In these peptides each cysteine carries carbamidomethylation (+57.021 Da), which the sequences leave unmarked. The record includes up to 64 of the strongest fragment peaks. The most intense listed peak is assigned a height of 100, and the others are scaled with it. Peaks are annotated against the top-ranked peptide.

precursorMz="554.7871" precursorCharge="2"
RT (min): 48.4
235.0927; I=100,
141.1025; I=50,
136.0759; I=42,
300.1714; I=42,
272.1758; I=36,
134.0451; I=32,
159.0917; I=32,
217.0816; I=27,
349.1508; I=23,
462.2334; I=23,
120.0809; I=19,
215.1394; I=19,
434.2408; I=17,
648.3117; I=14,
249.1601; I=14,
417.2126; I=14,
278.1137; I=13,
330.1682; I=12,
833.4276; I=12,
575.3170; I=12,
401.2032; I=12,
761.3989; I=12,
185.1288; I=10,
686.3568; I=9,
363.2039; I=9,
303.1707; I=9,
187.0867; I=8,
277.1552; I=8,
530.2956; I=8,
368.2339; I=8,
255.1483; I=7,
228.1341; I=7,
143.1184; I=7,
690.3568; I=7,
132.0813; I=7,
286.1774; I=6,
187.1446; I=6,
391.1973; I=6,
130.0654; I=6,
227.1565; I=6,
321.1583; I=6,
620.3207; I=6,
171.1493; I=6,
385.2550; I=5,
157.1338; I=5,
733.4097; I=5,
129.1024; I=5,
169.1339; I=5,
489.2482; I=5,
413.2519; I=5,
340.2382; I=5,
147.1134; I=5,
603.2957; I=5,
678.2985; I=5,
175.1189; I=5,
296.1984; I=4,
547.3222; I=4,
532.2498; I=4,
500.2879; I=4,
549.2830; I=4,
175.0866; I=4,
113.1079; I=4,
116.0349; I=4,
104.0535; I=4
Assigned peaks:
* 116.0349 = y1-H2O
* 134.0451 = y1
* 136.0759 = imm. Y
* 157.1338 = internal AL-CO
* 159.0917 = imm. W
* 185.1288 = internal AL
* 187.1446 = internal LT-CO
* 215.1394 = internal LT
* 217.0816 = y2-H2O
* 228.1341 = internal LGG
* 235.0927 = y2
* 272.1758 = a2
* 278.1137 = internal GGY
* 286.1774 = internal ALT
* 300.1714 = b2
* 330.1682 = y3-H2O
* 349.1508 = internal GGYA
* 391.1973 = internal LGGY
* 401.2032 = y4-H2O
* 413.2519 = b3
* 690.3568 = b6
* 761.3989 = b7
Proposed sequence: IWLGGYALTD
Posterior probability: 99%
Alternatives: none in contention
Monoisotopic mass: 1107.5601 Da; Mass error: -0.4 ppm; Explained intensity: 56%; Species: Salmo salar; Specificity: one end was not made by the enzyme

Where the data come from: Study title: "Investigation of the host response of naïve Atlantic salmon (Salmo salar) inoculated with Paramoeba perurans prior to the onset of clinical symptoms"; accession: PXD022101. Sample from Salmo salar. Experimental condition: material: blood serum. The enzyme used for digestion was trypsin. The mass spectrometer used was Q Exactive, with HCD as the fragmentation method.